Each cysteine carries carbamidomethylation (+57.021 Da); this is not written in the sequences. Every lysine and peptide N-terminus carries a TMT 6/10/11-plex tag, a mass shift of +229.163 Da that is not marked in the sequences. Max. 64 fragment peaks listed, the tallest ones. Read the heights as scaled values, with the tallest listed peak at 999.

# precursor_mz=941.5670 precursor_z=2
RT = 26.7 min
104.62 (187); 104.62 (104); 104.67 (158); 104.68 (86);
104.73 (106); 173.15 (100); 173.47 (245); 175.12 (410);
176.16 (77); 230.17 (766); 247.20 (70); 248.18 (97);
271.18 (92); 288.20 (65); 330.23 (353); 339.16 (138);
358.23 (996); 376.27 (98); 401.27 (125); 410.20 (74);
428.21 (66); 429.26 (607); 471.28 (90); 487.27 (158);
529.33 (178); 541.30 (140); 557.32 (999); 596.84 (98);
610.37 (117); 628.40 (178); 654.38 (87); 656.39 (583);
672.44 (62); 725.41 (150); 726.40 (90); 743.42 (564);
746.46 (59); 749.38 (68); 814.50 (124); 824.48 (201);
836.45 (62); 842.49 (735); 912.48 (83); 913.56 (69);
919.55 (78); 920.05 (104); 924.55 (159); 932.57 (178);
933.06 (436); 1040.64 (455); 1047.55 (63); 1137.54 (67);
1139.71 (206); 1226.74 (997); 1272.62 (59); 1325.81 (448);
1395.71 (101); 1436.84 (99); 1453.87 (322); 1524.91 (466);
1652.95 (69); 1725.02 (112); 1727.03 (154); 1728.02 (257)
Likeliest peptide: QAQVSVVPTASALIIR
How sure: 0.99
Lower-ranked matches: none in contention
Modifications: only the fixed ones | Monoisotopic mass: 1881.1250 Da | Bond coverage: 9 of 15 | From protein: 60S ribosomal protein L12-like protein (CTHT_0066380, G0SGH8) | Residues: 68-83 | Observed mass: 1881.119 Da | Stretches of unproven order: V7-A10, S11-I14
Ions assigned:
y1	175.12
y2	288.20
y6	672.44
y10	1040.64
y11	1139.71
y12	1226.74
y13	1325.81
y14	1453.87
y15	1524.91
b1	358.23
b2	429.26
b3	557.32
b4	656.39
b5	743.42
b6	842.49
y2-17	271.18
y14-17	1436.84
b5-18	725.41
b5-17	726.40
b6-18	824.48
a1	330.23
a2	401.27
a3	529.33
a4	628.40
a6	814.50
parent-18^2	932.57
parent-17^2	933.06
int. PTASA	428.21
int. PTASAL	541.30
intact tag	230.17
Likely interfering peptide: TFCVVADDLQEK (2+, m/z 942.00): y1 376.27, y4 746.46, b5 836.45, y7 1047.55, b8 1137.54

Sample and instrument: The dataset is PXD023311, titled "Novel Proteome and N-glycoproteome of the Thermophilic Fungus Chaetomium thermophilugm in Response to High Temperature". The sample was taken from Thermochaetoides thermophila. Experimental condition: strain: CGMCC 3.17990; material: mycelium; medium: CCM medium; time: 3 days growth; temperature: 30, 50 and 55 °C mixed in one TMT set; fraction: 11. Enzyme: trypsin. Instrument: Q Exactive Plus; fragmentation: HCD.